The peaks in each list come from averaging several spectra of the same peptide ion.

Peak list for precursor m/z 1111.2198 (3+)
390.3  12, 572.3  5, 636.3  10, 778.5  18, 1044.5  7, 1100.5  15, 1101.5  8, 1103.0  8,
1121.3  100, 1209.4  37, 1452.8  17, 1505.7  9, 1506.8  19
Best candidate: IAQVQYLVDGLEEIGVVC[Methylthio]QQAGGHAAFVDAGK (toss-up, 60%); else other (toss-up, 40%)
Fragment ions: y4 390.3 | y6 636.3 | y8 778.5 | y12 1100.5 | y12 isotope 1101.5 | y24 2+ or b23 2+ 1209.4 | y15 1505.7

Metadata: The sample derives from Escherichia coli. MS2 fragmentation method: HCD. Fragment masses are of low resolution, good to about 0.5 m/z.